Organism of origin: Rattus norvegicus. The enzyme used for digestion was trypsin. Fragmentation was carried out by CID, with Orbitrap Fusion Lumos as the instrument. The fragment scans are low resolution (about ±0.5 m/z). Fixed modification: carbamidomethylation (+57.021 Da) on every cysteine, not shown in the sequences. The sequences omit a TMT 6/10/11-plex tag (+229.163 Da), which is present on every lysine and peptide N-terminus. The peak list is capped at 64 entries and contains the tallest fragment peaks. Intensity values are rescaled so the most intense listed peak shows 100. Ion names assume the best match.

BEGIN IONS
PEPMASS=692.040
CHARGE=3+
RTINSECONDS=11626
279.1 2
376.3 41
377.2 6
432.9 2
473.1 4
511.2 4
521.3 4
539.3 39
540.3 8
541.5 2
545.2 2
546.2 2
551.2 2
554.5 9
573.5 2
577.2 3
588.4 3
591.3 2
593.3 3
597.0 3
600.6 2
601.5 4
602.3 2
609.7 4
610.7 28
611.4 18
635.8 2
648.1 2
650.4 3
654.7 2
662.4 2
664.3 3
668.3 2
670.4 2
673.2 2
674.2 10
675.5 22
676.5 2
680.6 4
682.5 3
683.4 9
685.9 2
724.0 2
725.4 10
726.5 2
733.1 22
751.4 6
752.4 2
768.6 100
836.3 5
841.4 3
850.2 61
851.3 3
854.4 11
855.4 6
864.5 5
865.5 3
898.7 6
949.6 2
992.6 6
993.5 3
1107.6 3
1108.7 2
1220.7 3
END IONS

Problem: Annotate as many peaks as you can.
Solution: 376.3 -> y1+ +K; 539.3 -> y2+ +Y; 725.4 -> y4+ +DA; 854.4 -> y5+ +E; 662.4 -> y9++; 588.4 -> b4+; 751.4 -> b5+ +Y; 864.5 -> b6+ +L; 992.6 -> b7+ +Q; 1107.6 -> b8+ +D; 554.5 -> b8++; 1220.7 -> b9+ +I; 610.7 -> b9++; 675.5 -> b10++ +E; 733.1 -> b11++ +D; 768.6 -> b12++ +A; 850.2 -> b13++ +Y; 521.3 -> y2-H2O+; 949.6 -> y6-H2O+; 377.2 -> y1+ M+1; 540.3 -> y2+ M+1; 726.5 -> y4+ M+1; 752.4 -> b5+ M+1; 855.4 -> y5+ M+1; 865.5 -> b6+ M+1; 993.5 -> b7+ M+1; 1108.7 -> b8+ M+1

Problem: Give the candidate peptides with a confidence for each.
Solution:
  VTSAYLQDIEDAYK	0.99

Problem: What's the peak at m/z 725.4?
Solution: You are looking at y4+ at m/z 725.4, which corresponds to the last 4 residues (DAYK), charge 1+.

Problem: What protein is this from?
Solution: NADH dehydrogenase [ubiquinone] 1 alpha subcomplex subunit 10, mitochondrial (Ndufa10, Q561S0), residues 229 to 242 (other genes whose proteins hold it: 1).